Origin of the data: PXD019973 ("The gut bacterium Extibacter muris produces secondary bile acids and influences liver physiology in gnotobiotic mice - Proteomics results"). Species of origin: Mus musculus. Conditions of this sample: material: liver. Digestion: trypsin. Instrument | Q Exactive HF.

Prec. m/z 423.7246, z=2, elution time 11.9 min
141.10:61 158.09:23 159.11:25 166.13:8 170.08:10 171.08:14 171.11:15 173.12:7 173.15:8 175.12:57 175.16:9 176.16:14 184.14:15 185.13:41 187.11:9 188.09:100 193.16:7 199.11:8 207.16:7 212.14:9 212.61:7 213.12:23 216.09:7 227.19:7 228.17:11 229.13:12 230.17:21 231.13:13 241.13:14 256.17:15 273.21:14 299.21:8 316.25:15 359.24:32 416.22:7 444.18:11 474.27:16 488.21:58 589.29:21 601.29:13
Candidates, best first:
1. TRDDLAR (99%)
Modified residues: none
Chemical formula: C33H59N13O13
Precursor error: -1.0 ppm
Share of listed intensity explained: 32%
From protein: Glutathione S-transferase A3 (Gsta3, P30115)
Measured neutral mass: 845.435 Da
Order not shown by the fragments: T1-R2
Peak identities: 488.21 b4+; 175.12 y1+; 359.24 y3+; 158.09 y1-NH3+; 589.29 y5+; 474.27 y4+; 241.13 b2-NH3+; 601.29 b5+; 229.13 y2-NH3+